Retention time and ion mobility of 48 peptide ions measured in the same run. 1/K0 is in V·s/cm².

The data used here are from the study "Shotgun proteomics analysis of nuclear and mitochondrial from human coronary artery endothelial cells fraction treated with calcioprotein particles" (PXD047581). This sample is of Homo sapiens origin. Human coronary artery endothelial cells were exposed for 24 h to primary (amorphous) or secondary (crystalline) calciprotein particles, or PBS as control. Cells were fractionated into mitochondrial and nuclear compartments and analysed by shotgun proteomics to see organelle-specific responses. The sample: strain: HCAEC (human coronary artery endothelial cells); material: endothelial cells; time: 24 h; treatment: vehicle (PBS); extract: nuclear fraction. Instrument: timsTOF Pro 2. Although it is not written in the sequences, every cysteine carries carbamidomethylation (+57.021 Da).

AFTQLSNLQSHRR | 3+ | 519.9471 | 13.3 min | 0.793
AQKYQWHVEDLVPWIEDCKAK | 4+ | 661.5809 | 40.8 min | 0.905
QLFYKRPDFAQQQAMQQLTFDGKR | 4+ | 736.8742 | 31.3 min | 0.959
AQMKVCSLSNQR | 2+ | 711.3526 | 10.3 min | 0.993
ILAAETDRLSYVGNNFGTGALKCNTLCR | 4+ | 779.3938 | 35.3 min | 1.004
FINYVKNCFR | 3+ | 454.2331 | 22.3 min | 0.771
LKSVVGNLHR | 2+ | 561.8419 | 10.0 min | 0.913
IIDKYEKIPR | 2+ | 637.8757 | 12.4 min | 0.970
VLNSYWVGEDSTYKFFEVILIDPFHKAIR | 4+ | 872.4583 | 52.2 min | 1.048
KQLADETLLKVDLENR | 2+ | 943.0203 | 28.3 min | 1.145
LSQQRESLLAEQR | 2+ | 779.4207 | 12.5 min | 1.056
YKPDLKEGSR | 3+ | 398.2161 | 8.0 min | 0.746
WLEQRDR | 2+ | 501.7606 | 9.1 min | 0.858
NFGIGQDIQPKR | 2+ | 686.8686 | 18.6 min | 0.994
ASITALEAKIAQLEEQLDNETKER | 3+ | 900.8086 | 48.3 min | 1.127
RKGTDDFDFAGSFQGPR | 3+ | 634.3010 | 25.0 min | 0.812
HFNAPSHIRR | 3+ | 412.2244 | 7.7 min | 0.766
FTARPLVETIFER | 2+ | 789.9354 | 38.5 min | 1.064
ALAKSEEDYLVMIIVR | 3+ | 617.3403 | 45.4 min | 0.886
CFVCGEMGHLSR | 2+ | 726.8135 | 19.3 min | 1.004
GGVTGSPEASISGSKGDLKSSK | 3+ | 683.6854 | 11.8 min | 0.942
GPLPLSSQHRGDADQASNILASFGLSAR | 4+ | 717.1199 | 43.2 min | 0.961
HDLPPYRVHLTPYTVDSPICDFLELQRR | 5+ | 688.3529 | 44.6 min | 0.987
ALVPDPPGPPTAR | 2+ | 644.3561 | 25.3 min | 0.932
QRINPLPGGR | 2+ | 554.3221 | 11.6 min | 0.901
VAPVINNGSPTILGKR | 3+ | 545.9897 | 23.4 min | 0.854
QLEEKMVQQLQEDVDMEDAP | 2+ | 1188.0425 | 43.7 min | 1.255
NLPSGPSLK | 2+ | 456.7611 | 16.7 min | 0.793
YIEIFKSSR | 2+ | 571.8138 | 19.8 min | 0.907
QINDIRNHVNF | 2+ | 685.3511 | 20.5 min | 0.963
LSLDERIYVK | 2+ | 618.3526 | 24.6 min | 0.950
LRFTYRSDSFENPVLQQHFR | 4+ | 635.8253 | 31.2 min | 0.919
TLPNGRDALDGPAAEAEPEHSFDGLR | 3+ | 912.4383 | 29.4 min | 1.036
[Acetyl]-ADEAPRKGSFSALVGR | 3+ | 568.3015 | 22.7 min | 0.798
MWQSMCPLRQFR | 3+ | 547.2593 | 30.5 min | 0.827
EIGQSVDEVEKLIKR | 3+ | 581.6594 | 32.2 min | 0.836
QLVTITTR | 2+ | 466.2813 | 17.9 min | 0.819
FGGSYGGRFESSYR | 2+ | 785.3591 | 16.9 min | 1.035
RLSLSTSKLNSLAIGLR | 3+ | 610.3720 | 32.6 min | 0.914
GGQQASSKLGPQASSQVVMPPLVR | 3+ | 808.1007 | 31.4 min | 1.048
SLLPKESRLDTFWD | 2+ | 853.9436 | 39.4 min | 1.087
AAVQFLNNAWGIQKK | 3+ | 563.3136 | 32.4 min | 0.832
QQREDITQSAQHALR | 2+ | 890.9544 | 12.2 min | 1.085
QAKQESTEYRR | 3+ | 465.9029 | 6.7 min | 0.767
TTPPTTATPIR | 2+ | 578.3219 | 14.2 min | 0.881
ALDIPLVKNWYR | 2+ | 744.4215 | 41.6 min | 1.075
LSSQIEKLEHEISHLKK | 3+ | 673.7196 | 27.1 min | 0.937
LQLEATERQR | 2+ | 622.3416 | 10.5 min | 0.955